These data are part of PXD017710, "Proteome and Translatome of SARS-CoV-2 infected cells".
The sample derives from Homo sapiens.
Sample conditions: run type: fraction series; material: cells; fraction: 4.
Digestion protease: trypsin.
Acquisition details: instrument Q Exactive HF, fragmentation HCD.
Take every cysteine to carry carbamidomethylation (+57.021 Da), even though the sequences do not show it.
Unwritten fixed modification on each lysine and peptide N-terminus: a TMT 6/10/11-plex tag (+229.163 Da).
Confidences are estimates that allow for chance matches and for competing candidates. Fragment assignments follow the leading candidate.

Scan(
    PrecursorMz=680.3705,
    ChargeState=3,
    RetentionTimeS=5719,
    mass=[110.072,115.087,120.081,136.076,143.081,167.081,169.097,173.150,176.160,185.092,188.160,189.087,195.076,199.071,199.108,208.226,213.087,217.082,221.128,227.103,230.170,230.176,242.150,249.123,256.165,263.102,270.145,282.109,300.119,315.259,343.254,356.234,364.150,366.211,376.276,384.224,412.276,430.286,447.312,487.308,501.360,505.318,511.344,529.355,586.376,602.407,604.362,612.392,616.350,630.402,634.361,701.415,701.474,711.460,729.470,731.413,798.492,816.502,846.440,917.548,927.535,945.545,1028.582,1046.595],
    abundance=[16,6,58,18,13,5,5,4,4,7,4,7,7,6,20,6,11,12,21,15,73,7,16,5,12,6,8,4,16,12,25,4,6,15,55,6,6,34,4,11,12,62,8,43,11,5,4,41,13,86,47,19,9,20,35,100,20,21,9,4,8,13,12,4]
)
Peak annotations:
ion	m/z
y1 +K	376.276
y2 +E	505.318
y3 +E	634.361
y4 +P	731.413
y4++	366.211
y5 +D	846.440
b1 +I	343.254
b2 +S	430.286
b3 +V	529.355
b4 +T	630.402
b5 +V	729.470
b6 +S	816.502
b7 +E	945.545
b8 +T	1046.595
y2-H2O	487.308
y3-H2O	616.350
b2-H2O	412.276
b3-H2O	511.344
b4-H2O	612.392
b5-H2O	711.460
b6-H2O	798.492
b7-H2O	927.535
b8-H2O	1028.582
a1	315.259
a3	501.360
a4	602.407
a5	701.474
a7	917.548
internal DP-CO	185.092
internal SE-CO	189.087
internal SE-H2O	199.071
internal PE-CO	199.108
internal DP	213.087
internal SE	217.082
internal TF-CO	221.128
internal PE	227.103
internal TF	249.123
internal FD	263.102
internal TFD	364.150
imm(F)	120.081
intact tag	230.170
Top candidate: ISVTVSETFDPEEK, probability 0.99
PTMs: only the fixed ones
Formula: C85[13C]8H149N17[15N]2O31
Monoisotopic mass: 2038.0876 Da
Explained intensity: 83%
Bonds covered: 13 of 13
Source protein: Mucin-13 (MUC13, Q9H3R2)
Position in protein: 220-233
Order not shown by the fragments: none